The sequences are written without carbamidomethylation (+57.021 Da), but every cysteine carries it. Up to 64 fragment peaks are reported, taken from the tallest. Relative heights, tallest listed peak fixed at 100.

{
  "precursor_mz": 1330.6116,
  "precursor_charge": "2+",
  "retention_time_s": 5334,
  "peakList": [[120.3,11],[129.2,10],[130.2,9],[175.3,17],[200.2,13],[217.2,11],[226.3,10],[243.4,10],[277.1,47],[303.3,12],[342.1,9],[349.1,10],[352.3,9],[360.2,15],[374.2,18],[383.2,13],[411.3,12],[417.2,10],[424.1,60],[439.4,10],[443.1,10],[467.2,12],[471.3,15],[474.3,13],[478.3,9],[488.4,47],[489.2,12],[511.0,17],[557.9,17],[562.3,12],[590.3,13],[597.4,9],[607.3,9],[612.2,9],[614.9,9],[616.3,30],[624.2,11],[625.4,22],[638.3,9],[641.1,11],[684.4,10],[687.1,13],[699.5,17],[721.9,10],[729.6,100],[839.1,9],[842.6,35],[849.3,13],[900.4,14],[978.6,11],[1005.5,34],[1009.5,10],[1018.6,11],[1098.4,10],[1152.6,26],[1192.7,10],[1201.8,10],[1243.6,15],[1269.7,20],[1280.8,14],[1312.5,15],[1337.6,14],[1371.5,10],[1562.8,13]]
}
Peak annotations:
175.3,y1 +R
303.3,y2 +Q
374.2,y3 +A
488.4,y4 +N
616.3,y5 +Q
729.6,y6 +L
842.6,y7 +I
1005.5,y8 +Y
1152.6,y9 +F
1280.8,y10 +Q
1337.6,y11 +G
1562.8,y13 +PQ
839.1,y14 2+ +N
1018.6,y17 2+ +PFD
1192.7,y20 2+ +FSN
277.1,b2 +M[Oxidation]E
424.1,b3 +F
511.0,b4 +S
625.4,b5 +N
1098.4,b9
471.3,y4-NH3
607.3,b5-H2O
597.4,a5
489.2,y4 iso1
Best candidate: M[Oxidation]EFSNPFDNPQGQFYILQNAQR
Probability correct: 99%
Mods: oxidation on M1 | Calculated monoisotopic mass: 2659.2125 Da | Mass error: -1.5 ppm | Explained intensity: 56% | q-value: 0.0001 | Neutral mass: 2659.209 Da

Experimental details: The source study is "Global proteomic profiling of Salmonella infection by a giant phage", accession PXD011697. Organism: Salmonella phage SPN3US. Recorded for this sample: material: cells; medium: M9CA medium with glucose. Enzyme: trypsin. Measured on Orbitrap Fusion Lumos. Expect fragment mass errors of up to 0.5 m/z.